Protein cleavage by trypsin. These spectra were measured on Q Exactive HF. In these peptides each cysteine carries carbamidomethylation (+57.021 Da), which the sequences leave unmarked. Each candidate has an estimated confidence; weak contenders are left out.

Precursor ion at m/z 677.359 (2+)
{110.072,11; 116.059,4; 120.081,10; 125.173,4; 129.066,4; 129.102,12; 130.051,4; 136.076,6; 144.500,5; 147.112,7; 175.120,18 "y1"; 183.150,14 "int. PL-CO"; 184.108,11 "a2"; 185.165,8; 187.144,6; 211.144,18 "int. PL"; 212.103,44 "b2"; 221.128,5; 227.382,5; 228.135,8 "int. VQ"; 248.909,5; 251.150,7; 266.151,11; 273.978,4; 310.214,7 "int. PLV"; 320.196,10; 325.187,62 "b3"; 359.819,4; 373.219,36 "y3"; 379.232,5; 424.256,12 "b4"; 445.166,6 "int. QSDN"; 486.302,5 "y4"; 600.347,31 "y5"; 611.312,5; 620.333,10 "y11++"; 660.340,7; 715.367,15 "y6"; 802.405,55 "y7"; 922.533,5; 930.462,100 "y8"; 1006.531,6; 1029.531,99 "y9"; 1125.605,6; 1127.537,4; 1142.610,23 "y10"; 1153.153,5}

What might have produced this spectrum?
NPLVQSDNIPTR (prob. 0.99)

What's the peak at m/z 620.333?
The peak at m/z 620.333 is the ion y11++, which here means the last 11 residues (PLVQSDNIPTR), charge 2+.

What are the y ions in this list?
y1, y3, y4, y5, y6, y7, y8, y9, y10 and y11.

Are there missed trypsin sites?
Zero.

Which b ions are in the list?
b2, b3 and b4.